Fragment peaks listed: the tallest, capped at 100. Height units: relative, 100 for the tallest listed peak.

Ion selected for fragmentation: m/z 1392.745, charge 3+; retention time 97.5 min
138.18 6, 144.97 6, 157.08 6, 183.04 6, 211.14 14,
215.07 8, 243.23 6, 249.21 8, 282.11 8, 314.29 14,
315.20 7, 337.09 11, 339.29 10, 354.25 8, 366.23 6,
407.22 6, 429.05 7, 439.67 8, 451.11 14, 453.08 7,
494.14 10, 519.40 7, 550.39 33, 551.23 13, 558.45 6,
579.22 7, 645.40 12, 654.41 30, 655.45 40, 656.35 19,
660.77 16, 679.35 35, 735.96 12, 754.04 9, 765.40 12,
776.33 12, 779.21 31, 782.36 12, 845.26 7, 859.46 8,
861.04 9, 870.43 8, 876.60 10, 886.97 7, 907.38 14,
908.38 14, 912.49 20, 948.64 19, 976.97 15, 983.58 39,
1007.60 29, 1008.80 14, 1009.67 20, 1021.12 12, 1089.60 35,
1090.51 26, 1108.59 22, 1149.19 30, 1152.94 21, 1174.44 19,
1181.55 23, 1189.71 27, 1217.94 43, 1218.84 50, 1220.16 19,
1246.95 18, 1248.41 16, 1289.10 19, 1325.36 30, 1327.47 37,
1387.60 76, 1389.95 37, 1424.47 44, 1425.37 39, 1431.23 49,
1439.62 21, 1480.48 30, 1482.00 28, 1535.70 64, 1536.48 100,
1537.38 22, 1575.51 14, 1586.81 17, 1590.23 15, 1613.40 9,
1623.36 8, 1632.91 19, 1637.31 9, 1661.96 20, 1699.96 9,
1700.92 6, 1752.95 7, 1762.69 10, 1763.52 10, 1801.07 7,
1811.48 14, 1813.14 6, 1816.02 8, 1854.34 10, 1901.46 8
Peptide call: NAQHVEVESIPLPDMPHAPSNILIQDIPLPGAQPPSILK
Match confidence: probable, 85%
Modifications: none | Chemical formula: C188H303N49O56S | Calculated mass: 4175.2089 Da | Explained intensity: 24% | From protein: WW domain-binding protein 11 (Wbp11, Q923D5) | Protein's organism: Mus musculus | Observed mass: 4175.213 Da | Order taken from the database: N1-Q3, S9-I10, P11-A18, P19-I27, P28-L29, P30-A32, P34-K39
Peak labels: 243.23 (y2-NH3), 314.29 (b3), 451.11 (b4), 550.39 (b5), 551.23 (b5 iso1), 654.41 (y6), 679.35 (b6), 765.40 (b14 2+ or y7-NH3), 782.36 (y7), 907.38 (b8), 983.58 (b18 2+), 1007.60 (y10), 1008.80 (y10 iso1), 1089.60 (b10-H2O or b30 3+), 1217.94 (y12), 1480.48 (b27 2+), 1535.70 (y29 2+), 1699.96 (y32 2+), 1752.95 (b33-H2O 2+)

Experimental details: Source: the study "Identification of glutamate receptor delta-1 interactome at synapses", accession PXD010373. Biological source: Mus musculus. Sample details: strain: Swiss; material: brain synaptic membrane fraction; time: postnatal day 15; extract: immunoprecipitation, on-bead tryptic digest. For digestion, trypsin was used. The fragmentation method was HCD, and the measurements were made on Orbitrap Fusion Lumos. Low-resolution MS/MS; allow 0.5 m/z on fragment masses.